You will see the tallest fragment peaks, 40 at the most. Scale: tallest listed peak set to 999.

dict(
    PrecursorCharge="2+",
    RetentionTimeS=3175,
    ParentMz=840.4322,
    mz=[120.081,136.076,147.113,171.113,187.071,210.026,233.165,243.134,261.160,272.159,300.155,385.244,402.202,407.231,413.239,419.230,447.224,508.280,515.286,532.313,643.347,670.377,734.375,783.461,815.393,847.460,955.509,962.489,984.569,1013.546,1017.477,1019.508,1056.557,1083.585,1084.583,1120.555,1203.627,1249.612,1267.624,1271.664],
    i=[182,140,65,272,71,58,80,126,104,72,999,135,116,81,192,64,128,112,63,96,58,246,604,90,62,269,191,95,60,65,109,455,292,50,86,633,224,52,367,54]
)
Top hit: LGELFTGDLPETM(+15.99)IK
Chance of being right: 0.99
Modified residues: oxidation on M13
Calculated monoisotopic mass: 1678.8488 Da
Bonds covered: 11 of 14
Peaks accounted for:
b_3	300.155
y_10	1120.555
y_6	734.375
y_9	1019.508
y_11	1267.624
y_10-64	1056.557
b_2	171.113
y_7	847.460
y_6-64	670.377
y_11-64	1203.627
b_4	413.239
y_9-64	955.509
immonium F	120.081
a_4	385.244
int. GELF	447.224
int. EL	243.134
y_4	508.280
int. LF	261.160
y_8	962.489
y_7-64	783.461
y_3	407.231
int. LF-28	233.165
a_3	272.159
int. GE	187.071
y_1	147.113
int. LFTG	419.230
b_8-18	815.393
b_6-18	643.347
y_11-18	1249.612

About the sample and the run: The sample material stems from Synechocystis sp. PCC 6803 substr. GT-I. Sample details: strain: PCC 6803 substrain GT-I; material: cells; medium: BG-11; setting: turbidostat photobioreactor, artificial day-night light regime, 7% CO2. Proteins were proteolysed with trypsin. Fragmentation by HCD; spectra measured on Q Exactive HF.